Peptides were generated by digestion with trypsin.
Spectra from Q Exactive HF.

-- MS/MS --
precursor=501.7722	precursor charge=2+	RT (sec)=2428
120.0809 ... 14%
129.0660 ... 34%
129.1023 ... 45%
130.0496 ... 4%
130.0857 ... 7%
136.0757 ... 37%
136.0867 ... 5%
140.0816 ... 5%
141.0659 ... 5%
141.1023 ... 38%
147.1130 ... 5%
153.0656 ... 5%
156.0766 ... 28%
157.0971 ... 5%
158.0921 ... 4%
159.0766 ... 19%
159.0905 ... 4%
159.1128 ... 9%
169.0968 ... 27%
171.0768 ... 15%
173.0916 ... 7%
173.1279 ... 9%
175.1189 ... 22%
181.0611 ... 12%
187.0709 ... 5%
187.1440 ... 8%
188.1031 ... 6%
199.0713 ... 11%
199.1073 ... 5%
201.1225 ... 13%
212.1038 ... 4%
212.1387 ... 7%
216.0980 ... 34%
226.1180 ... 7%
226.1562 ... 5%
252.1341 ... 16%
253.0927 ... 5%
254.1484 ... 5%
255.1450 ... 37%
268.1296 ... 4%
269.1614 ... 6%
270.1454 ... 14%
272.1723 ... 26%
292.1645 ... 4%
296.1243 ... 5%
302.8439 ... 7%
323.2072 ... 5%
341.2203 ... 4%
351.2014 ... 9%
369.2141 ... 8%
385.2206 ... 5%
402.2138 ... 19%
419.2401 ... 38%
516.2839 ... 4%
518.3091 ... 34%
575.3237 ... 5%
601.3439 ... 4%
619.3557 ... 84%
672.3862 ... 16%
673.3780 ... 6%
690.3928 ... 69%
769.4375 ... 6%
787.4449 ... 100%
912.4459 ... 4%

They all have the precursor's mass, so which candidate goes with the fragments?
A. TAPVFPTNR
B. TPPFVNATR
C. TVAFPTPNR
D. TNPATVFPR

Choice D (TNPATVFPR). b and y ions with a match: 5 for A, 2 for B, 3 for C and 8 for D.

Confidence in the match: 99%
Peak identities:
175.1189	y1
272.1723	y2
419.2401	y3
518.3091	y4
619.3557	y5
690.3928	y6
787.4449	y7
216.0980	b2
158.0921	y1-NH3
255.1450	y2-NH3
402.2138	y3-NH3
601.3439	y5-H2O
672.3862	y6-H2O
769.4375	y7-H2O
385.2206	y7-H2O²⁺
199.0713	b2-NH3
296.1243	b3-NH3
188.1031	a2
141.1023	int PA-CO
169.0968	int PA
173.0916	int AT
173.1279	int TV-CO
201.1225	int TV
212.1038	int NP
252.1341	int PAT-H2O
270.1454	int PAT
369.2141	int PATV
516.2839	int PATVF
120.0809	immonium F